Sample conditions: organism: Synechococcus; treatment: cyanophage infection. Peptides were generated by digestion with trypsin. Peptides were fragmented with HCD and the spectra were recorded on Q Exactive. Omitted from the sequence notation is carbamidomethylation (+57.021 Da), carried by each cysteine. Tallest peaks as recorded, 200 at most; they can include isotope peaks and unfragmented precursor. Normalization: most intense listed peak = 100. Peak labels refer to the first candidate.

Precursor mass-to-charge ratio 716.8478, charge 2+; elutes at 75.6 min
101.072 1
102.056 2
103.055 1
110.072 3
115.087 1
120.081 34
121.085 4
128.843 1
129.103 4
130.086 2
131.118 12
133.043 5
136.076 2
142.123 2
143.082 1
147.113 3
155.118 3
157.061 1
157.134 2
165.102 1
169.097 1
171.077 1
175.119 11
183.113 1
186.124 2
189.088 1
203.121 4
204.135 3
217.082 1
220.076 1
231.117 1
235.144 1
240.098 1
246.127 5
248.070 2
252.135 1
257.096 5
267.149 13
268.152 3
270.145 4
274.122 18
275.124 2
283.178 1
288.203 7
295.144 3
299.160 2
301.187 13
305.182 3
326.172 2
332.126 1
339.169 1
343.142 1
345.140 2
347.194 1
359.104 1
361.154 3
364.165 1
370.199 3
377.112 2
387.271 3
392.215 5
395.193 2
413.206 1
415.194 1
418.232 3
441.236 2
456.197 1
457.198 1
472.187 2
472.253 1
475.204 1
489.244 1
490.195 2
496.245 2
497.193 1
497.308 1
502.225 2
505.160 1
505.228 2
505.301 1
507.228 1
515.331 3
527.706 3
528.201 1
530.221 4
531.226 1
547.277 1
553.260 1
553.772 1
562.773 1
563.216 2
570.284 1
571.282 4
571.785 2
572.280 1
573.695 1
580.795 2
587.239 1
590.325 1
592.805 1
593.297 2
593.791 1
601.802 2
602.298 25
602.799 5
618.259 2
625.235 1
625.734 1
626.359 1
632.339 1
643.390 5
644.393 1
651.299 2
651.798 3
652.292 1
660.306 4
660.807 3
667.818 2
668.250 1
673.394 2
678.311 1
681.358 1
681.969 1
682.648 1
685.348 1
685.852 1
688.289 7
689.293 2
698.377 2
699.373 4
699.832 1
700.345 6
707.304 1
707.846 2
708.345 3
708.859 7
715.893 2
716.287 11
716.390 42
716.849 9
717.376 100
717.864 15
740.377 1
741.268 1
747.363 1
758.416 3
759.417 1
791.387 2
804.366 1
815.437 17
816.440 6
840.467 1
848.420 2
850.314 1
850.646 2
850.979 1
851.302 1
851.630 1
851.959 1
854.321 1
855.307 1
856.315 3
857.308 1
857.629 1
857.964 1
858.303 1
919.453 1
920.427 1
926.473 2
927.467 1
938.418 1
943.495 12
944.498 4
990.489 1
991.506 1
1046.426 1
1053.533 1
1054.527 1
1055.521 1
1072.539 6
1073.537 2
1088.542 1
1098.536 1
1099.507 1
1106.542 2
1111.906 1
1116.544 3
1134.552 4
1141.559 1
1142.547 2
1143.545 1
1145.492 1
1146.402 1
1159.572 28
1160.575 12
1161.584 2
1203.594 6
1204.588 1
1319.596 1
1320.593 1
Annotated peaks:
y1 +R 175.119
y2 +L 288.203
y3 +V 387.271
y4 +Q 515.331
y5 +Q 643.390
y6 +D 758.416
y7 +G 815.437
y8 +Q 943.495
y8^2 472.253
y9 +E 1072.539
y10 +S 1159.572
y11 +C 1319.596
y11^2 660.306
b2 +LC 274.122
b3 +S 361.154
b4 +E 490.195
b5 +Q 618.259
b9 1046.426
b10 +V 1145.492
y5-NH3 626.359
y8-NH3 926.473
y10-H2O 1141.559
y10-NH3 1142.547
y10-H2O^2 571.282
y11-H2O^2 651.299
b3-H2O 343.142
b4-H2O 472.187
a2 246.127
p-H2O^2 707.846
p^2 716.849
int(SEQ) 345.140
int(CSE-H2O) 359.104
int(CSE) 377.112
imm. Q 101.072
imm. E 102.056
imm. C(cam) 133.043
b2 M+1 275.124
y10-H2O^2 M+1 571.785
y5 M+1 644.393
y11-H2O^2 M+1 651.798
y11^2 M+1 660.807
p-H2O^2 M+1 708.345
y6 M+1 759.417
y7 M+1 816.440
y8 M+1 944.498
y9 M+1 1073.537
y10-NH3 M+1 1143.545
y10 M+1 1160.575
y10 M+2 1161.584
y11 M+1 1320.593
Sequences that fit:
* LCSEQGDQQVLR: 0.99
Molecular formula: C57H97N19O22S
Calculated mass: 1431.6776 Da
Matched intensity: 30%
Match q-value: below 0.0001
Neutral mass: 1431.681 Da
Order taken from the database: none